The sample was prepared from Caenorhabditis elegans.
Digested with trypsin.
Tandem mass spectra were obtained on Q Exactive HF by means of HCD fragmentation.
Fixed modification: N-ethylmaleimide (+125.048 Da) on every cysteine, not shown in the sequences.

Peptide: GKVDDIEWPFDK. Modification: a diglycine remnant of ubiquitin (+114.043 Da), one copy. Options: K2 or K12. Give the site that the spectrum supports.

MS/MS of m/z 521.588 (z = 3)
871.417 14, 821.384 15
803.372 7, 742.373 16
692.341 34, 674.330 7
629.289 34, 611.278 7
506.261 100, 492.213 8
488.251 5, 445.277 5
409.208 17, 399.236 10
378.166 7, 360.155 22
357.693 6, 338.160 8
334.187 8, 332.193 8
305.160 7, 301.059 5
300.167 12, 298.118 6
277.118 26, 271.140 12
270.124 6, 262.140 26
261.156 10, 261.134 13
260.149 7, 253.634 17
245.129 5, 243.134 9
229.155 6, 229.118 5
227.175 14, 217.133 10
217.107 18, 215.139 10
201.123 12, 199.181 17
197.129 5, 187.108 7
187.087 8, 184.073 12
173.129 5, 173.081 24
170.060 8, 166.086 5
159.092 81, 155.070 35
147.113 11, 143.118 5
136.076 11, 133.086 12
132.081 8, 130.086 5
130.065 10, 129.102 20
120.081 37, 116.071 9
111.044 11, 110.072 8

K2 bears the modification, and the peptide is GK(+114.04)VDDIEWPFDK. The modification must be on K2, not on K12, to fit y4 at 506.261, b5 at 629.289 and y5 at 692.341.

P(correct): 99%
Annotated peaks: 120.081 [imm F] | 129.102 [y1-H2O] | 130.086 [y1-NH3] | 147.113 [y1] | 159.092 [imm W] | 201.123 [internal-DI-CO] | 215.139 [internal-IE-CO] | 217.133 [internal-PF-CO] | 229.118 [internal-DI] | 243.134 [internal-IE] | 245.129 [internal-PF] | 253.634 [y4(2+)] | 262.140 [y2] | 300.167 [b2] | 338.160 [y5-NH3(2+)] | 360.155 [internal-PFD] | 399.236 [b3] | 409.208 [y3] | 488.251 [y4-H2O] | 506.261 [y4] | 611.278 [b5-H2O] | 629.289 [b5] | 674.330 [y5-H2O] | 692.341 [y5] | 742.373 [b6] | 803.372 [y6-H2O] | 821.384 [y6] | 871.417 [b7]